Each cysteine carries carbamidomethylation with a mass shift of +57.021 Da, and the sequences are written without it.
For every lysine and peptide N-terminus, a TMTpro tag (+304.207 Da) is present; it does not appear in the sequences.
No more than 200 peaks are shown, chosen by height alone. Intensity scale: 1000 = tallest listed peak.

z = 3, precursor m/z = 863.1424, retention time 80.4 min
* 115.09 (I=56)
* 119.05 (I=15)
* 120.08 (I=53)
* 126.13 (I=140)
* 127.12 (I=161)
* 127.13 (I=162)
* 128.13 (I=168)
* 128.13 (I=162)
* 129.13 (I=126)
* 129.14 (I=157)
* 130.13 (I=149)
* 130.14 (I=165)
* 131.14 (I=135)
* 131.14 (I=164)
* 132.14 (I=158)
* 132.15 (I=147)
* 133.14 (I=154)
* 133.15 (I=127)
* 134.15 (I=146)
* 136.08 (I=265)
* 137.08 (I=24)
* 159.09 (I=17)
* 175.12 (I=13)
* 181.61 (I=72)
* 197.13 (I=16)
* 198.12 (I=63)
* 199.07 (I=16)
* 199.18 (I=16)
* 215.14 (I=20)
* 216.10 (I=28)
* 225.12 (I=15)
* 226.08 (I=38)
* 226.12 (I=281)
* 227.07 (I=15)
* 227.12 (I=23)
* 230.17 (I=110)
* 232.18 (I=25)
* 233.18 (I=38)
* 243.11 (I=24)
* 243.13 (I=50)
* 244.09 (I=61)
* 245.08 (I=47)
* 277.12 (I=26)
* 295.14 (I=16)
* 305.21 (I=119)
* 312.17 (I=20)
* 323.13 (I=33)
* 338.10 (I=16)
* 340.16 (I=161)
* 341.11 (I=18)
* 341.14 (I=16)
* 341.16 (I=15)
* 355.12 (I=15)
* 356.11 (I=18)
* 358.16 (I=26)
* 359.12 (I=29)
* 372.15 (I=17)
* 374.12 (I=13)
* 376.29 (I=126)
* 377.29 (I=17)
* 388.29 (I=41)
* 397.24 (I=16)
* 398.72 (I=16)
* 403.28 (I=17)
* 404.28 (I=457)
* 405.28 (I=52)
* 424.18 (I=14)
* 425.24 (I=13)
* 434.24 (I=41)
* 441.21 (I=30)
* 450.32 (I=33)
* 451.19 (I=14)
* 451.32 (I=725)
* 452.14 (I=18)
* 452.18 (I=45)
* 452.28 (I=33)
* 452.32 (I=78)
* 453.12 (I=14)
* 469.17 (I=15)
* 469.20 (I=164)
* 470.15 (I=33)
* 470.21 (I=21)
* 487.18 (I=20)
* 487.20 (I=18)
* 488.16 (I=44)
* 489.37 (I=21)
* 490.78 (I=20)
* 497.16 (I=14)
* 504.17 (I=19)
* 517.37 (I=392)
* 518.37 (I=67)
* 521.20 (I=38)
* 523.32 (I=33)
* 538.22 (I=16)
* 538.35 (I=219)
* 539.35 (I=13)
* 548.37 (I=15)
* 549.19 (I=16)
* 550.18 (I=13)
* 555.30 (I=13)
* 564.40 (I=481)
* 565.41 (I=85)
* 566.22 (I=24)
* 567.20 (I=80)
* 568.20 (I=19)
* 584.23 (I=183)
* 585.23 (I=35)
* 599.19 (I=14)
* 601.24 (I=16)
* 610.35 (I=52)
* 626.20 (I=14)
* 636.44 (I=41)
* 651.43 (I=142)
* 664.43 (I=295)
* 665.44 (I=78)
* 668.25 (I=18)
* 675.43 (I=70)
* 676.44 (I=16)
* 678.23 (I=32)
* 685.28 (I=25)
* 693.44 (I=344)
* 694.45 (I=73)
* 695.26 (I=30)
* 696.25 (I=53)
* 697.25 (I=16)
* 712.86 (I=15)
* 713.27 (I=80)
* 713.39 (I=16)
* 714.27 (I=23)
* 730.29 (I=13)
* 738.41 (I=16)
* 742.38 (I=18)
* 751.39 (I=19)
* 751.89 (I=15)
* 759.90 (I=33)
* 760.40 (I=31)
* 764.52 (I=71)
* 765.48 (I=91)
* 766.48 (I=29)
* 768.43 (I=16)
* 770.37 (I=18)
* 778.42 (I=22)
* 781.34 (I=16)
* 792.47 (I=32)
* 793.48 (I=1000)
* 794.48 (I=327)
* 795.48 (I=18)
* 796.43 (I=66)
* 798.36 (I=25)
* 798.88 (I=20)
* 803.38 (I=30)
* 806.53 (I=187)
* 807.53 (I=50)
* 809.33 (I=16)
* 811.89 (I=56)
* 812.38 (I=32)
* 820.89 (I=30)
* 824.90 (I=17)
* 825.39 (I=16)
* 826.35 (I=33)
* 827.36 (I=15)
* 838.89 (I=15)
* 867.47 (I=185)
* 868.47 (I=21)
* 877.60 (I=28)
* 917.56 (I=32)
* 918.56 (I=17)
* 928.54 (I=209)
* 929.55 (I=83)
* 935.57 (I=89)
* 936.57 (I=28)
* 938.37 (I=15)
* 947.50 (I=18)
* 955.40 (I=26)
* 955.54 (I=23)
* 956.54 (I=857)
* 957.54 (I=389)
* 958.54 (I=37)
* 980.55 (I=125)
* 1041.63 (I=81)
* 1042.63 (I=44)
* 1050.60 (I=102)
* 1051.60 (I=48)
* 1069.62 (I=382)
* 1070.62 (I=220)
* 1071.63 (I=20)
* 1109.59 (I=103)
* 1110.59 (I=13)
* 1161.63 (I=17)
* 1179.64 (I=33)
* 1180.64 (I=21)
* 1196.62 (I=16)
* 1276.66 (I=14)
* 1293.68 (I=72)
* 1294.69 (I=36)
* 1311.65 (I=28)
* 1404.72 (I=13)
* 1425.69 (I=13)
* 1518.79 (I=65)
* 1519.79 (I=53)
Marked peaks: [(451.32, "y1"), (564.40, "y2"), (693.44, "y3"), (806.53, "y4"), (935.57, "y5"), (1050.60, "y6"), (1179.64, "y7"), (1293.68, "y8"), (1518.79, "y10"), (759.90, "y10++"), (404.28, "b1"), (517.37, "b2"), (664.43, "b3"), (793.48, "b4"), (956.54, "b5"), (1069.62, "b6"), (675.43, "y3-H2O"), (917.56, "y5-H2O"), (1161.63, "y7-H2O"), (1276.66, "y8-NH3"), (1404.72, "y9-NH3"), (751.39, "y10-NH3++"), (376.29, "a1"), (489.37, "a2"), (636.44, "a3"), (765.48, "a4"), (928.54, "a5"), (1041.63, "a6"), (198.12, "internal-PQ-CO"), (215.14, "internal-EL-CO"), (216.10, "internal-NE-CO"), (225.12, "internal-EL-H2O"), (226.08, "internal-NE-H2O"), (226.12, "internal-PQ"), (227.07, "internal-ED-H2O"), (243.11, "internal-QN"), (243.13, "internal-EL"), (244.09, "internal-NE"), (245.08, "internal-ED"), (277.12, "internal-FE"), (340.16, "internal-PQN"), (341.11, "internal-NED-H2O"), (356.11, "internal-EDE-H2O"), (358.16, "internal-DEL"), (359.12, "internal-NED"), (372.15, "internal-QNE"), (374.12, "internal-EDE"), (469.20, "internal-PQNE"), (487.18, "internal-QNED"), (487.20, "internal-EDEL"), (488.16, "internal-NEDE"), (584.23, "internal-PQNED"), (713.27, "internal-PQNEDE"), (120.08, "F immonium"), (136.08, "Y immonium"), (305.21, "tag ion"), (126.13, "reporter"), (127.12, "reporter"), (127.13, "reporter"), (128.13, "reporter"), (128.13, "reporter"), (129.13, "reporter"), (129.14, "reporter"), (130.13, "reporter"), (130.14, "reporter"), (131.14, "reporter"), (131.14, "reporter"), (132.14, "reporter"), (132.15, "reporter"), (133.14, "reporter"), (133.15, "reporter"), (134.15, "reporter"), (137.08, "Y immonium M+1"), (227.12, "internal-PQ M+1"), (341.16, "internal-PQN M+1"), (377.29, "a1 M+1"), (405.28, "b1 M+1"), (470.21, "internal-PQNE M+1"), (518.37, "b2 M+1"), (565.41, "y2 M+1"), (585.23, "internal-PQNED M+1"), (665.44, "b3 M+1"), (676.44, "y3-H2O M+1"), (694.45, "y3 M+1"), (714.27, "internal-PQNEDE M+1"), (751.89, "y10-NH3++ M+1"), (760.40, "y10++ M+1"), (766.48, "a4 M+1"), (794.48, "b4 M+1"), (795.48, "b4 M+2"), (807.53, "y4 M+1"), (918.56, "y5-H2O M+1"), (929.55, "a5 M+1"), (936.57, "y5 M+1"), (957.54, "b5 M+1"), (958.54, "b5 M+2"), (1042.63, "a6 M+1"), (1051.60, "y6 M+1"), (1070.62, "b6 M+1"), (1071.63, "b6 M+2"), (1180.64, "y7 M+1"), (1294.69, "y8 M+1"), (1519.79, "y10 M+1")]
Suggested sequence: VLFEYIPQNEDELELK (prob. 99%)
Modified residues: only the fixed ones | Monoisotopic mass: 2586.4078 Da | Share of listed intensity explained: 80% | Bonds covered: 14 of 15 | Protein match: CD2-associated protein (CD2AP, Q9Y5K6) | Position in protein: 115-130 | Neutral mass: 2586.405 Da

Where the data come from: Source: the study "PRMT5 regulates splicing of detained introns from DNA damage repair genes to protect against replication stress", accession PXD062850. This one is from Homo sapiens. Recorded for this sample: material: Merkel cell carcinoma cells. Digestion protease: trypsin. Instrument = Orbitrap Eclipse; fragmentation = HCD.